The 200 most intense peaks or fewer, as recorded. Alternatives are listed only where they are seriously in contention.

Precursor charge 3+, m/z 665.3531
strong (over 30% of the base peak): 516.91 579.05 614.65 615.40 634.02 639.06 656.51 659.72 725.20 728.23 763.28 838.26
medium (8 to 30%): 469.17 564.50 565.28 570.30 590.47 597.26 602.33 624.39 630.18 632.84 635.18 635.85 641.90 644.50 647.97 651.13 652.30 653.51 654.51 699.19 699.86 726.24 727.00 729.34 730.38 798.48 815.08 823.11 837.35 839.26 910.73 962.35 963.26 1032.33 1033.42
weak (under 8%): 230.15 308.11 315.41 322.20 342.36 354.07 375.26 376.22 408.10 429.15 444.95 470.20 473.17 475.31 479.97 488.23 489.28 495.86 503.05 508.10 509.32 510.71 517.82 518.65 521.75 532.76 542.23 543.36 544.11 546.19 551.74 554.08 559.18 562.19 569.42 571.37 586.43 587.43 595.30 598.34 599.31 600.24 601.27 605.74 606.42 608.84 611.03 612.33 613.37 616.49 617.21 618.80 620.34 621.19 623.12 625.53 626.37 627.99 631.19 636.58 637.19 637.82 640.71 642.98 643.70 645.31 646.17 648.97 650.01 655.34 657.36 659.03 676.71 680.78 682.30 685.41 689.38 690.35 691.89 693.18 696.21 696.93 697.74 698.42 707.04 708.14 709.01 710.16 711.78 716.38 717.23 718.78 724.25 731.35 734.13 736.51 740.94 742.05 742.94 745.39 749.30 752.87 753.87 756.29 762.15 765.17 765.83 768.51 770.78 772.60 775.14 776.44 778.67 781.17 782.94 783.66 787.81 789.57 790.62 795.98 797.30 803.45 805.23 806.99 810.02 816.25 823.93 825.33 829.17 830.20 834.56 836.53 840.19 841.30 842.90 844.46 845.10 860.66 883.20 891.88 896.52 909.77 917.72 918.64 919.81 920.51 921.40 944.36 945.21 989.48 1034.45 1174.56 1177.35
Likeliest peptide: [+229.1629]-AQLADSFH[+57.0215]LQQFFR
Conf.: fairly high, 90%
Mods: a TMT 6/10/11-plex tag on the N-terminus and carbamidomethylation on H8 | Monoisotopic mass: 1993.0373 Da | Precursor mass error: +0.1 ppm | Explained intensity: 34% | Bonds covered: 11 of 13 | Protein: Spectrin alpha chain, non-erythrocytic 1 (Sptan1, P16546) | Organism: Mus musculus | Measured neutral mass: 1993.037 Da | Residues the ladder does not order: A1-Q2, A4-D5
Peak annotations: 429.15 b2; 469.17 y3; 470.20 y3 isotope; 516.91 y7^2+; 542.23 b3; 579.05 b8^2+ or y4-H2O; 590.47 y8^2+; 597.26 y4; 634.02 y9^2+; 699.86 b10^2+; 725.20 y5; 726.24 y5 isotope; 728.23 b5; 729.34 b5 isotope; 763.28 b11^2+; 837.35 b12^2+; 838.26 y6; 910.73 b13^2+; 962.35 b7; 963.26 b7 isotope; 1032.33 y7

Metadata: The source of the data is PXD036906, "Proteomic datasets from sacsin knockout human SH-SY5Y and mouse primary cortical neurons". The sample is from Mus musculus. Peptides were produced with trypsin as the protease. Fragmentation used: CID. The fragment scans are low resolution (about ±0.5 m/z).